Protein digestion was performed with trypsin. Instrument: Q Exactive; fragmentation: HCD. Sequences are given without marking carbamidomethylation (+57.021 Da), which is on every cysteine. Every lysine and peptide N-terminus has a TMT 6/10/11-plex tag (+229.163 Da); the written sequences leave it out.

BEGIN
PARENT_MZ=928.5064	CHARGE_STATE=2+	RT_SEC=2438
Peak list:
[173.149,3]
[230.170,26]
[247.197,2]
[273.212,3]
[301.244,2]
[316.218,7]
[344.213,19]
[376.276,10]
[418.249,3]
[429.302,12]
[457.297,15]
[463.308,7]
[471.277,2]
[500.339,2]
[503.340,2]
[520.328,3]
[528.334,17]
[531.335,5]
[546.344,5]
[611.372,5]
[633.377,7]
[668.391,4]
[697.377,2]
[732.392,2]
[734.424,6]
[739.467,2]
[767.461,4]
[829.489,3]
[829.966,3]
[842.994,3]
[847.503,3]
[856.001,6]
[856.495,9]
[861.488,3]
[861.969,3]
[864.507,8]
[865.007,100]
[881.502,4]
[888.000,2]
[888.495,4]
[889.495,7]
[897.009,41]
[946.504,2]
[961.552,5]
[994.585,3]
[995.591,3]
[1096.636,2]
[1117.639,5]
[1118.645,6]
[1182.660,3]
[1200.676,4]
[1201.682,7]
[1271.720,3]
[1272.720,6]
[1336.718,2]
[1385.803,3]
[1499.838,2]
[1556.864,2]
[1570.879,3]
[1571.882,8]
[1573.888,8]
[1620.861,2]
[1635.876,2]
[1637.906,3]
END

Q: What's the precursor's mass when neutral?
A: The expression (m/z − 1.00728) × 2 evaluates to 1854.998 Da.

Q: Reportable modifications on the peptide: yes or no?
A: Yes, it is modified: oxidation on M4 and oxidation on M11.

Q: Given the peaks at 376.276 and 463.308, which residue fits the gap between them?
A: The interval measures 87.032 and matches serine (S), residue mass 87.032.

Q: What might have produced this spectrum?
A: NLAM(ox)GVNLTSM(ox)SK (high)

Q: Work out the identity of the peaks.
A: cleaved tag (230.170) | a1 (316.218) | b1 (344.213) | y1 (376.276) | a2 (429.302) | b2 (457.297) | y2 (463.308) | a3 (500.339) | b3 (528.334) | y3-CH4SO (546.344) | b4-CH4SO (611.372) | y4-CH4SO (633.377) | b5-CH4SO (668.391) | y4 (697.377) | b5 (732.392) | y5-CH4SO (734.424) | b6-CH4SO (767.461) | y6-CH4SO (847.503) | b7-CH4SO (881.502) | y7-CH4SO (961.552) | b8-CH4SO (994.585) | b8-CH4SO isotope (995.591) | y9-CH4SO (1117.639) | y9-CH4SO isotope (1118.645) | b10-CH4SO (1182.660)

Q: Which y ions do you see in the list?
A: y1, y2 and y4.

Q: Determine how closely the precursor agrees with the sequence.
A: m/z (calc) = 928.5047; error = +1.8 ppm.